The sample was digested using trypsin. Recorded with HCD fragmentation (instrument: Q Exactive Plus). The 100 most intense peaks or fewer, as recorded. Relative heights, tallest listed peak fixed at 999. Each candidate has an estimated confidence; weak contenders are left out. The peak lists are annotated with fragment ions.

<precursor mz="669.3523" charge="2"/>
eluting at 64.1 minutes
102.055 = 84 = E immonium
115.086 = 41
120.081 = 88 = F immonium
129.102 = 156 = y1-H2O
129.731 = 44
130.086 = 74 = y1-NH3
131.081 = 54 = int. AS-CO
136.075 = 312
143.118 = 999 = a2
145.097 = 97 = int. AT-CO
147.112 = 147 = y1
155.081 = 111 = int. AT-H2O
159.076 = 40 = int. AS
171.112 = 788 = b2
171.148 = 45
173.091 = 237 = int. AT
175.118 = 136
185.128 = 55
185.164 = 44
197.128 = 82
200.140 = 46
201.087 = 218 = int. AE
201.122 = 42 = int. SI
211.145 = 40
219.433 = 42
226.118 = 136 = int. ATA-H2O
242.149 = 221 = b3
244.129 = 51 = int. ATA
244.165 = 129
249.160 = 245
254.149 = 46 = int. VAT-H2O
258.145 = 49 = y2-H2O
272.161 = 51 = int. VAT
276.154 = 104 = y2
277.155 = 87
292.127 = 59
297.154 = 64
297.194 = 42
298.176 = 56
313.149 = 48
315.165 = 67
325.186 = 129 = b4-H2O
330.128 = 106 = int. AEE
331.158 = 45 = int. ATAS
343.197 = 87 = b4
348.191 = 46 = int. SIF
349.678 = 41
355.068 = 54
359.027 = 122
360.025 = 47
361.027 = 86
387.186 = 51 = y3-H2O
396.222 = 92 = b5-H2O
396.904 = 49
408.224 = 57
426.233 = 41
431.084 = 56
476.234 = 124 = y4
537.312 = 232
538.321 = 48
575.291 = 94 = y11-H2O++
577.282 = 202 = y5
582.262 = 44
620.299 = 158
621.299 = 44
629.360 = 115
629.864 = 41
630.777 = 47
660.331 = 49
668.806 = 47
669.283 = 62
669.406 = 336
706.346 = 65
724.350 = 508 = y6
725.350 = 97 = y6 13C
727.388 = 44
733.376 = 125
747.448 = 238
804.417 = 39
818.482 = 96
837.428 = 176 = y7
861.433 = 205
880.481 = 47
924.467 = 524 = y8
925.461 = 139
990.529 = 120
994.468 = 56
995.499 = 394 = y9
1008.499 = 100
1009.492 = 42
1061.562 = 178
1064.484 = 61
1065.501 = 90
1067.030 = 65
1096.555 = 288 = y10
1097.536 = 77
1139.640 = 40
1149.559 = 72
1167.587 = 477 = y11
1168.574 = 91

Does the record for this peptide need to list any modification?
No modification to report.

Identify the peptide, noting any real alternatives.
AVATASIFTAEEK
Confidence: 99%

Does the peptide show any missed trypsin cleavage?
Zero.

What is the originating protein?
23 kDa subunit of oxygen evolving system of photosystem II (AXG93_509s1060, A0A176W9F6), residues 328 to 340; number of other genes with the same peptide: 1.

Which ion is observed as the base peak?
At m/z 143.118 the ion is a2, which denotes the first 2 residues (AV), charge 1+, minus CO.